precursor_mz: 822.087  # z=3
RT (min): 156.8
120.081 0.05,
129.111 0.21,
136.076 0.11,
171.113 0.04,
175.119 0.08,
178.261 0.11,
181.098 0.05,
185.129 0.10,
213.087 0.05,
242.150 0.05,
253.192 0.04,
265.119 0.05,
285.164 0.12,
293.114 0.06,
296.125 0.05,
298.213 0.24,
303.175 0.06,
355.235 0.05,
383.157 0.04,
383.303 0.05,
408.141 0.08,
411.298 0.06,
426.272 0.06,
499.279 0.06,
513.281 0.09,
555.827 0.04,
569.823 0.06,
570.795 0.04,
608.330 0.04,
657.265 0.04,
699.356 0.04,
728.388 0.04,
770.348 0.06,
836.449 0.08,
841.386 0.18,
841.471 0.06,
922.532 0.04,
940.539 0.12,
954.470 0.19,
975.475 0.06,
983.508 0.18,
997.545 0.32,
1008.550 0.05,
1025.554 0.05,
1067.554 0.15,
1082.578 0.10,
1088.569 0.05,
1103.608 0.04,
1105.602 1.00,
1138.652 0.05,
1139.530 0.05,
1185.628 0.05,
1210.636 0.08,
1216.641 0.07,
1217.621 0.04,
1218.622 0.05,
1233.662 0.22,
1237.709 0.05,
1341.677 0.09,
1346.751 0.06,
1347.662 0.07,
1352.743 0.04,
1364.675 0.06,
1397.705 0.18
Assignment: HGGEEFLALLPDSTPGNAAIVAER [90%]
Monoisotopic mass: 2463.2394 Da | Cleavages seen: 8 of 23 | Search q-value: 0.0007 | From protein: diguanylate cyclase (RHE_CH04102, Q2K2U1) | Taxon: Rhizobium etli | Residues the ladder does not order: H1-F6, P11-D12, S13-T14, P15-E23
Assignments:
immonium F: 120.08
y1+: 175.12
int LAL: 298.21
int AAIV: 355.24
int LALL: 411.30
y10++: 499.28
b6+: 657.27
y14++: 699.36
b7+: 770.35
b8+: 841.39
b9+: 954.47
y10+: 997.55
b10+: 1067.55
y12+: 1185.63
y14+: 1397.71

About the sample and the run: The sample analysed here came from Rhizobium etli CFN 42. Digestion of the proteins employed trypsin. Instrument: LTQ (fragmentation by HCD).